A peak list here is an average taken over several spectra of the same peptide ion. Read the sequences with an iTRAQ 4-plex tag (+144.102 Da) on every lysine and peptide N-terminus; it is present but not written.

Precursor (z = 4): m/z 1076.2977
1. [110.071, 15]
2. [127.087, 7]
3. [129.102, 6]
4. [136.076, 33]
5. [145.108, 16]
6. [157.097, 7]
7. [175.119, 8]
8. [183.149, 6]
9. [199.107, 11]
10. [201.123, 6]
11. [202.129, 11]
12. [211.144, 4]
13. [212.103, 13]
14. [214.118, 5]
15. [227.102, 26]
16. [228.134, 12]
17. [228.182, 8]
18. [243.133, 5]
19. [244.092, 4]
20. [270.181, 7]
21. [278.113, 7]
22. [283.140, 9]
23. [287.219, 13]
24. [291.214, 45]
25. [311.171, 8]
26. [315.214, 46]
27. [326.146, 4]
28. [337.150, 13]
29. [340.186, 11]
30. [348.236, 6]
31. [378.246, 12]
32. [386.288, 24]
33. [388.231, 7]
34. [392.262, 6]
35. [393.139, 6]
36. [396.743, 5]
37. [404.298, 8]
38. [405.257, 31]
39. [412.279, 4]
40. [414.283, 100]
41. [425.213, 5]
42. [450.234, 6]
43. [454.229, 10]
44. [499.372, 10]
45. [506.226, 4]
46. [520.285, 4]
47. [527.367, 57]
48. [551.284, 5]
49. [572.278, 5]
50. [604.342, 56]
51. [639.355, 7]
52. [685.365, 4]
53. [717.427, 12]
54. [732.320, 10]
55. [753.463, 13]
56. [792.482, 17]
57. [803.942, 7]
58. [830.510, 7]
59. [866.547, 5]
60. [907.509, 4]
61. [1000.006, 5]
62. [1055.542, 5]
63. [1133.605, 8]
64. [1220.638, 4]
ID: GLVLPELNYDLEYFNEHLYNDKNSPEDKDNK
Confidence: 99%
PTMs: only the fixed ones
Bond coverage: 15 of 30
Matched peaks: 110.071 = imm(H) | 136.076 = imm(Y) | 145.108 = cleaved tag | 183.149 = internal LP-CO | 199.107 = internal PE-CO | 202.129 = b1 | 211.144 = internal LP | 227.102 = internal PE | 228.134 = internal LN | 243.133 = internal EL | 244.092 = internal NE | 278.113 = internal NY | 287.219 = a2 | 291.214 = y1 | 315.214 = b2 | 340.186 = internal LPE | 386.288 = a3 | 388.231 = y2-NH3 | 393.139 = internal NYD | 396.743 = y4++ | 405.257 = y2 | 414.283 = b3 | 454.229 = internal PELN | 499.372 = a4 | 506.226 = internal LNYD | 520.285 = y3 | 527.367 = b4 | 732.320 = internal PELNYD | 753.463 = b6 | 792.482 = y4 | 803.942 = y10++ | 866.547 = b7 | 907.509 = y5 | 1000.006 = y13++ | 1133.605 = y7 | 1220.638 = y8

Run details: The sample originates from Plasmodium falciparum. The method of fragmentation was HCD.